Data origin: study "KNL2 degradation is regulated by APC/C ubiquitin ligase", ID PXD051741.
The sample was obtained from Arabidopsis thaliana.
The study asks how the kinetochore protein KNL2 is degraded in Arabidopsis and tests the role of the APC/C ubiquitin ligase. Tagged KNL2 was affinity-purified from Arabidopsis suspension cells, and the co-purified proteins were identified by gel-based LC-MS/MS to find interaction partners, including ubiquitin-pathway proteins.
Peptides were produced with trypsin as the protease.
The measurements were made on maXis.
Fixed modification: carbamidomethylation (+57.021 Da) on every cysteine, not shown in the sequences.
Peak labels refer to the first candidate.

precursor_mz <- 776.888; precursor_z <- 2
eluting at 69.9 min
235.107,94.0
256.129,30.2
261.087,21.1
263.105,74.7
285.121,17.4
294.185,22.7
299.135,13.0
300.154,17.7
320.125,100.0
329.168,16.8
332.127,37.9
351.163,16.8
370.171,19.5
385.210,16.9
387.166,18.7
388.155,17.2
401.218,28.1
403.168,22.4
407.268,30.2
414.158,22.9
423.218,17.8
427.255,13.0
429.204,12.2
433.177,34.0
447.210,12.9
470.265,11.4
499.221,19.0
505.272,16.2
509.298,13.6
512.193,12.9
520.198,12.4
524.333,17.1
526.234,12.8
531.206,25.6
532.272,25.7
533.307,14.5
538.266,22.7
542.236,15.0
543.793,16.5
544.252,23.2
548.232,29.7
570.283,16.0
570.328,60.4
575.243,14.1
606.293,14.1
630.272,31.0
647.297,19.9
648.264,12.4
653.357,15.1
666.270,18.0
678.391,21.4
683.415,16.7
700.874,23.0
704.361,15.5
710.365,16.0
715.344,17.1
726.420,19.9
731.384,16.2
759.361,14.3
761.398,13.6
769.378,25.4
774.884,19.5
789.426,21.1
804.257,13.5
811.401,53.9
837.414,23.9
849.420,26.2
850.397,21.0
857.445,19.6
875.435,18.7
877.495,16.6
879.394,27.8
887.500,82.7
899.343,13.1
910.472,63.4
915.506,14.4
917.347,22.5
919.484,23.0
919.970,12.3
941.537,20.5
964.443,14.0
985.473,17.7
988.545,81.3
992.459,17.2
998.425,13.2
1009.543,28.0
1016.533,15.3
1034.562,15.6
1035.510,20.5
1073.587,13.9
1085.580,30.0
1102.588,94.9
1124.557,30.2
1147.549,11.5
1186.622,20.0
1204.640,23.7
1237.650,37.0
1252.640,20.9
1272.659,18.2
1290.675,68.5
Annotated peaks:
ion	m/z
y2 +FK	294.19
y3 +L	407.27
y4 +Y	570.33
y5 +I	683.42
y7 +GF	887.50
y8 +T	988.55
y9 +N	1102.59
y11 +ST	1290.68
b2 +DF	263.11
b6	666.27
y9-NH3	1085.58
y10-NH3	1186.62
y11-H2O	1272.66
y12-H2O(2+)	710.37
b3-H2O	332.13
b4-H2O	433.18
b6-H2O	648.26
a2	235.11
ID: DFSTNTGFIYLFK
Est. probability: 99%
Close rivals: -
Modifications: none | Elemental formula: C75H105N15O21 | Intensity explained: 32% | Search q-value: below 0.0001 | Observed mass: 1551.761 Da | Residues the ladder does not order: D1-F2, S3-T4, G7-F8, F12-K13